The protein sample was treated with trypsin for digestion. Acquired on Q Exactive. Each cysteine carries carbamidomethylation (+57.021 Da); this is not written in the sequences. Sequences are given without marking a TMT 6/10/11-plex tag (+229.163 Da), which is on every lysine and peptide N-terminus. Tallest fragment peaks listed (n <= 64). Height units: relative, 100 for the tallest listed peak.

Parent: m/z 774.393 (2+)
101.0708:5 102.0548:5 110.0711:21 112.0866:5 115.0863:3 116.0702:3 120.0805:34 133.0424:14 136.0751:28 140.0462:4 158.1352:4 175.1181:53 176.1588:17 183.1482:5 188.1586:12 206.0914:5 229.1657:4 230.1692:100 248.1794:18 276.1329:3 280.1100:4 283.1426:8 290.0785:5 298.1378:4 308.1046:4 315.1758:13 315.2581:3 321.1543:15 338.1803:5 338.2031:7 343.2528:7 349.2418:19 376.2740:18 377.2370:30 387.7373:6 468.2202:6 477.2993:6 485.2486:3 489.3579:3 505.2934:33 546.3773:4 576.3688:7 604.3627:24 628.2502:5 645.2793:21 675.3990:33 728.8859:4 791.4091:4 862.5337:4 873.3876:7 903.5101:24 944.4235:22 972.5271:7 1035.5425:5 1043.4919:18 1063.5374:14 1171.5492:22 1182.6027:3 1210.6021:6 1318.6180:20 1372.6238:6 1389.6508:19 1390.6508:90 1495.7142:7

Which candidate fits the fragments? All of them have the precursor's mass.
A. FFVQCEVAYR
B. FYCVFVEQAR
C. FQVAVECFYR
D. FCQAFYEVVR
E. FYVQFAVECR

Which one? C, FQVAVECFYR. Count the b and y ions that match: 5 for A, 3 for B, 15 for C, 3 for D and 3 for E.

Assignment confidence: 90%
Annotated peaks:
imm. Q: 101.0708
imm. E: 102.0548
imm. R-NH3: 112.0866
imm. F: 120.0805
imm. C(cam): 133.0424
imm. Y: 136.0751
y1: 175.1181
tag ion: 230.1692
internal CF-CO: 280.1100
internal EC: 290.0785
internal CF: 308.1046
y2-NH3: 321.1543
y2: 338.1803
a1: 349.2418
b1: 377.2370
y3-NH3: 468.2202
a2: 477.2993
y3: 485.2486
b2: 505.2934
a3: 576.3688
b3: 604.3627
y4-NH3: 628.2502
y4: 645.2793
b4: 675.3990
y6: 873.3876
b6: 903.5101
y7: 944.4235
a7: 1035.5425
y8: 1043.4919
b7: 1063.5374
y9: 1171.5492
b8: 1210.6021